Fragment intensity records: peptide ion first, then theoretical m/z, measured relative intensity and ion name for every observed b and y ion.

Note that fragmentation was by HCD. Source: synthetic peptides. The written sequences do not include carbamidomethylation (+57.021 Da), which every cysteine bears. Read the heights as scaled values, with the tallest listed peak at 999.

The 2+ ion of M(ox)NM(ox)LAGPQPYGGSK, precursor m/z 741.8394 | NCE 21
262.09(105) = b2
291.17(53) = y3
348.19(210) = y4
409.12(263) = b3
522.21(315) = b4
593.24(579) = b5
608.30(526) = y6
611.30(53) = y12++
650.26(158) = b6
833.42(263) = y8
875.38(315) = b8
890.44(999) = y9
961.47(526) = y10
1074.56(210) = y11
1135.49(105) = b10
1221.59(105) = y12

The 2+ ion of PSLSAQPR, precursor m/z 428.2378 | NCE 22
185.09(579) = b2
272.17(130) = y2
298.18(200) = b3
336.20(50) = y6++
385.21(100) = b4
400.23(110) = y3
456.25(30) = b5
471.27(270) = y4
558.30(899) = y5
584.30(60) = b6
671.38(989) = y6
758.42(999) = y7

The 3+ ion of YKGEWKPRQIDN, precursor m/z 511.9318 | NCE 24
133.06(158) = y1
292.17(158) = b2
371.70(105) = y6++
478.23(53) = b4
528.78(105) = y8++
621.81(999) = y10++
643.85(105) = b10++
664.31(105) = b5
685.86(210) = y11++
701.37(421) = b11++
742.38(210) = y6

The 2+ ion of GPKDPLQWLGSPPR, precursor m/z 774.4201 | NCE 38
155.08(190) = b2
175.12(80) = y1
272.17(30) = y2
283.18(120) = b3
369.22(170) = y3
398.20(360) = b4
456.26(40) = y4
461.74(10) = b8++
513.28(190) = y5
608.34(20) = b6
626.36(130) = y6
736.40(20) = b7
812.44(220) = y7
922.48(20) = b8
940.50(150) = y8
1053.58(80) = y9
1150.64(999) = y10
1265.66(170) = y11
1393.76(40) = y12

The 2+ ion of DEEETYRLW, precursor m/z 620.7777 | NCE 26
205.10(420) = y1
245.08(949) = b2
318.18(270) = y2
369.70(50) = y5++
374.12(400) = b3
462.19(80) = b7++
474.28(380) = y3
498.74(50) = y7++
503.16(150) = b4
604.21(90) = b5
637.35(629) = y4
738.39(999) = y5
867.44(959) = y6
923.37(350) = b7
996.48(899) = y7
1036.46(290) = b8

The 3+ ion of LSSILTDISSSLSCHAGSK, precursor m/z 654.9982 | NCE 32
147.11(120) = y1
201.12(759) = b2
234.14(90) = y2
288.16(200) = b3
291.17(200) = y3
362.20(150) = y4
401.24(140) = b4
499.26(160) = y5
517.24(100) = y10++
560.76(210) = y11++
617.30(250) = y12++
659.29(190) = y6
674.81(230) = y13++
725.34(739) = y14++
730.40(50) = b7
746.33(460) = y7
781.88(769) = y15++
838.42(90) = y16++
859.41(220) = y8
881.94(210) = y17++
925.45(180) = y18++
946.44(300) = y9
1033.47(549) = y10
1120.51(999) = y11
1233.59(220) = y12
1348.62(240) = y13
1449.66(240) = y14
1562.75(70) = y15